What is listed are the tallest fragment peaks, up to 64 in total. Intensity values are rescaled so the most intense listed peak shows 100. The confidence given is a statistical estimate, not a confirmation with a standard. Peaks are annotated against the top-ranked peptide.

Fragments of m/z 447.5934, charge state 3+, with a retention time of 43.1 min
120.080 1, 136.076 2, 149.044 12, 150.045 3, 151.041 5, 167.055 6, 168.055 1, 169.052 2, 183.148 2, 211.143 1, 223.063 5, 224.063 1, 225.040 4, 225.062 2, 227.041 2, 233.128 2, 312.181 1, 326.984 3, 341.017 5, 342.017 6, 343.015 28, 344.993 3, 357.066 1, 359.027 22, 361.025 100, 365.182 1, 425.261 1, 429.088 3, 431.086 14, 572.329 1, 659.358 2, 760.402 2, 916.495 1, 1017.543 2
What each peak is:
y3	425.261
y4	572.329
y5	659.358
y6	760.402
y8	916.495
y9	1017.543
b2	211.143
a2	183.148
imm(F)	120.080
Hits:
#1 LPITGVTSFLHR	very likely
Chemical formula: C62H101N17O16; Monoisotopic mass: 1339.7612 Da; Error: -2.1 ppm; Backbone bonds with an ion: 7 of 11; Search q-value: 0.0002

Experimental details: The digesting enzyme was trypsin. Spectra were recorded on LTQ Orbitrap Elite using HCD fragmentation.